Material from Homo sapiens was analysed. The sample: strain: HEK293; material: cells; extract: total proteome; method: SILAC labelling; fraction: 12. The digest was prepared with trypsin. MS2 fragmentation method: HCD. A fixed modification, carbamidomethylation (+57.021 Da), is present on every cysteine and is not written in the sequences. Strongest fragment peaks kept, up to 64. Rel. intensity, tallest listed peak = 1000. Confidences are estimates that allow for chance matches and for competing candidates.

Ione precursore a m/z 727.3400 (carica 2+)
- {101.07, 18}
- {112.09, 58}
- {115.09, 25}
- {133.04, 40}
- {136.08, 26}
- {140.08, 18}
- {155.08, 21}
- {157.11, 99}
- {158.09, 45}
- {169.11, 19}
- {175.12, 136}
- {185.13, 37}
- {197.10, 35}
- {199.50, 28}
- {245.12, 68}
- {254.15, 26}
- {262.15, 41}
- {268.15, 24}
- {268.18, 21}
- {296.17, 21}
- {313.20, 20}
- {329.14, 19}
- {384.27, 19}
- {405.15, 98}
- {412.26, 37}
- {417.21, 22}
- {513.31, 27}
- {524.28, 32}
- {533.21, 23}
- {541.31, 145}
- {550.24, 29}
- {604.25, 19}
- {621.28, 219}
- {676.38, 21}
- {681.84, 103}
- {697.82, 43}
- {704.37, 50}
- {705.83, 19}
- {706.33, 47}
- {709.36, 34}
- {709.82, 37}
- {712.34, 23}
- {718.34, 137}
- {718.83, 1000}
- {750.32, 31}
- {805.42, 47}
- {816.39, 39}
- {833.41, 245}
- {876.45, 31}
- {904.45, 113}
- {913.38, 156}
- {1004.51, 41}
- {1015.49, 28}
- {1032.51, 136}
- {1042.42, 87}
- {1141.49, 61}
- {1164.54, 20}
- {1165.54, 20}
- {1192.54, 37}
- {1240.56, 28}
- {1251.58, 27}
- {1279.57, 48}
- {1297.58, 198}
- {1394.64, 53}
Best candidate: RGVVEYEAQCSR
Chance of being right: 0.90
Modifications: only the fixed ones; Calculated mass: 1452.6780 Da; Mass error: -8.6 ppm; Explained intensity: 87%; Bond coverage: 11 of 11; Precursor neutral mass: 1452.665 Da
Fragment ions:
101.07	imm. Q
112.09	imm. R-NH3
133.04	imm. C(cam)
136.08	imm. Y
157.11	y1-H2O
158.09	y1-NH3
175.12	y1
197.10	b2-NH3
245.12	y2-NH3
262.15	y2
296.17	b3-NH3
313.20	b3
384.27	a4
405.15	y3-NH3
412.26	b4
417.21	b7(2+)
513.31	a5
524.28	b5-NH3
533.21	y4-NH3
541.31	b5
550.24	y4
604.25	y5-NH3
621.28	y5
676.38	a6
704.37	b6
718.34	p-H2O(2+)
718.83	p-NH3(2+)
750.32	y6
805.42	a7
816.39	b7-NH3
833.41	b7
876.45	a8
904.45	b8
913.38	y7
1004.51	a9
1015.49	b9-NH3
1032.51	b9
1042.42	y8
1141.49	y9
1164.54	a10
1165.54	a10 13C
1192.54	b10
1240.56	y10
1251.58	a11
1279.57	b11
1297.58	y11